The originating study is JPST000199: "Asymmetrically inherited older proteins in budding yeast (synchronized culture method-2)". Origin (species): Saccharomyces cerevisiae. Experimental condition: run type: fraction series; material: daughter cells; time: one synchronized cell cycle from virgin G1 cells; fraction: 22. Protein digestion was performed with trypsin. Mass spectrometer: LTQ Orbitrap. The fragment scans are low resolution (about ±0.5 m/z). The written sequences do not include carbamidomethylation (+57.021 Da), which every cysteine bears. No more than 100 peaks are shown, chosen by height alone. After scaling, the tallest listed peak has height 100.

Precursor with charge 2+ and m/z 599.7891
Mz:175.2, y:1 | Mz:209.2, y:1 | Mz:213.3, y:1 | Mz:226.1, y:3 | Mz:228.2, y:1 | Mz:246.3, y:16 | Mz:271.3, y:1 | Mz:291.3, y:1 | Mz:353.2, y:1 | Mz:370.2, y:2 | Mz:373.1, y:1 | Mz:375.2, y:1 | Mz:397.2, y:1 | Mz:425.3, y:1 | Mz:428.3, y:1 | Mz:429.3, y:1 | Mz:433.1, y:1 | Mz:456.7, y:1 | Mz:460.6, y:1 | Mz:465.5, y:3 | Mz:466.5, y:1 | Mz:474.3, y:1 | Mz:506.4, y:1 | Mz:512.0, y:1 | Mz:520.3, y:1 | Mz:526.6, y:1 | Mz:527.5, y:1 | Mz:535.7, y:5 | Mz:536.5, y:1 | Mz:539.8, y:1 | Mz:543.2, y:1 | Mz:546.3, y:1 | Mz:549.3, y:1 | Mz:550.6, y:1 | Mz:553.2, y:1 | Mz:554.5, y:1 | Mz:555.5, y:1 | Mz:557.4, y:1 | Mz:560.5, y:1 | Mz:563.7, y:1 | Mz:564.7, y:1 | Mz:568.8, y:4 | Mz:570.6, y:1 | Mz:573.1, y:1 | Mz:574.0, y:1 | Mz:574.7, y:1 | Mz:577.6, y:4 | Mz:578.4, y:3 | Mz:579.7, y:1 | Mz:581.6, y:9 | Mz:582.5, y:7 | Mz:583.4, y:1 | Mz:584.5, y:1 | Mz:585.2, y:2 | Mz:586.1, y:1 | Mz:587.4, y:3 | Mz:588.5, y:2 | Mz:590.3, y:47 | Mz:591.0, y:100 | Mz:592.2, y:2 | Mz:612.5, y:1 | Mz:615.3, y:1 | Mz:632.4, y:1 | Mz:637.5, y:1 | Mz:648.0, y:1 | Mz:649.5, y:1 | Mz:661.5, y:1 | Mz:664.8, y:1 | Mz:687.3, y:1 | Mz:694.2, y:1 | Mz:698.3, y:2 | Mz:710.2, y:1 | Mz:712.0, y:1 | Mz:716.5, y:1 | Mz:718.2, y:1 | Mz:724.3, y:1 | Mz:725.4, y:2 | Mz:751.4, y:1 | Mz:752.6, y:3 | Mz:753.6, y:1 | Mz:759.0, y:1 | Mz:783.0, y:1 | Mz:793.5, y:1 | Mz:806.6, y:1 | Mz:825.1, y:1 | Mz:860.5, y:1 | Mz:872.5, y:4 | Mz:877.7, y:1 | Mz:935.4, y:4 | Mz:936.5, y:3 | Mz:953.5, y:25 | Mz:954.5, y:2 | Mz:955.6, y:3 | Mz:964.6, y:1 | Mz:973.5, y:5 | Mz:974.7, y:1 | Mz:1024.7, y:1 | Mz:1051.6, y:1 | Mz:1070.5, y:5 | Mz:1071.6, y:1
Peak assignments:
- y(2) +AR, 246.3
- y(6), 725.4
- y(7) +F, 872.5
- y(8) +T, 973.5
- y(9) +P, 1070.5
- y(9)^2, 535.7
- b(2) +KP, 226.1
- b(8), 953.5
- y(8)-18, 955.6
- b(8)-18, 935.4
- prec-18^2, 591.0
- b(8) 13C, 954.5
- y(8) 13C, 974.7
- y(9) 13C, 1071.6
Matches:
#1 KPTFFGCDAR [near certain, 99%]
Matched intensity: 55% | Bond coverage: 5 of 9 | Protein: Lysophospholipase 1 (PLB1, P39105) | Neutral mass: 1197.564 Da | Stretches of unproven order: F5-D8, A9-R10